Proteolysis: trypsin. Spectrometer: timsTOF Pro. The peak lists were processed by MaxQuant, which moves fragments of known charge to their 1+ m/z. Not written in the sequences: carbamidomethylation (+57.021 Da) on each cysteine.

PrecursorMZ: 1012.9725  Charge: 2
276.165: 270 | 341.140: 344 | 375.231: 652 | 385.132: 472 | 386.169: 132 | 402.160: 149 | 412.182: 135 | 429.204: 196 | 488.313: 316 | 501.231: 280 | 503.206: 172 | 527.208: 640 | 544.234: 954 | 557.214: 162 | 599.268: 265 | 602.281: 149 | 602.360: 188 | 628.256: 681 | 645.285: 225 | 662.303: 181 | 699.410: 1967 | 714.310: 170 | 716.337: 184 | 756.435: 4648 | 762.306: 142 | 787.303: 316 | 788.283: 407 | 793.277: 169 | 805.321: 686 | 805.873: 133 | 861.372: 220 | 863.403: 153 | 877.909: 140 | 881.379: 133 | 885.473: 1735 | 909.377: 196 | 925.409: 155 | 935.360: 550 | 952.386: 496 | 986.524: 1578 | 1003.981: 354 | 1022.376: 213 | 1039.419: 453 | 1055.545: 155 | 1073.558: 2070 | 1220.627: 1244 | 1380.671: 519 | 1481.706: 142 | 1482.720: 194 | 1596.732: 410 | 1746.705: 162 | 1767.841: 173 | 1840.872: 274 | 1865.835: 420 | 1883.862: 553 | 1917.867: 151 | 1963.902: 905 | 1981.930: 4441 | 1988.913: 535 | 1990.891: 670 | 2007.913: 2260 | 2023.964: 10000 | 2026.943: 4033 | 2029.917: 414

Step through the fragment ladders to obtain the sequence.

Since the precursor at m/z 1012.9725 has charge 2+, its neutral mass is 2023.930 Da.

y series | from C-terminus | start H2O + H+ (19.018):
y2 276.165: +257.147 = a mass that would fit E + K, or R + T
y3 375.231: +99.066 = V
y4 488.313: +113.082 = L/I
y5 602.360: +114.047 = N
y6 699.410: +97.050 = P
y7 756.435: +57.025 = G
y8 885.473: +129.038 = E
y9 986.524: +101.051 = T
y10 1073.558: +87.034 = S
y11 1220.627: +147.069 = F
y12 1380.671: +160.044 = C(+57.02)
y13 1481.706: +101.035 = T
y14 1596.732: +115.026 = D
y15 1767.841: +171.109 = K(+43.01)
Interval from the last y ion to the full peptide (MH+): 257.10 = a mass that would fit A + W, or C(+57.02) + P, or E + Q

For the b series, read from the N-terminus and start from a proton (1.007):
b ion 429.204: +428.197 = an open gap
b ion 544.234: +115.030 = D
b ion 645.285: +101.051 = T
b ion 805.321: +160.036 = C(+57.02)
b ion 952.386: +147.065 = F
b ion 1039.419: +87.033 = S

The steps fix <257.10>K[Carbamyl]DTCFSTEGPNLV<257.147>, where a mass stands for residues that they leave open. L is written for L/I.

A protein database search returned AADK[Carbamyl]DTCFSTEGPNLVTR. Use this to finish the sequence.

257.10 Da is AAD, whose residues add up to 257.101.
257.147 Da is TR, whose residues add up to 257.149.
Calculated mass 2023.927 Da; observed 2023.930 Da.

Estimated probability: 90%
Annotated peaks:
756.44  y7
1073.56  y10
699.41  y6
885.47  y8
986.52  y9
1220.63  y11
544.23  b5
805.32  b7
628.26  b6-NH3
375.23  y3
527.21  b5-NH3
935.36  b8-NH3
1380.67  y12
952.39  b8
1039.42  b9
1865.84  y16-NH3
1596.73  y14
788.28  b7-NH3
1003.98  precursor-H2O(2+)
488.31  y4
787.30  b7-H2O
276.17  y2
645.29  b6
1022.38  b9-NH3
429.20  b4
1482.72  y13 M+1
602.36  y5
1767.84  y15
503.21  internal DK[Carbamyl]DT
1055.55  y10-H2O
402.16  internal DK[Carbamyl]D
1481.71  y13
412.18  b4-NH3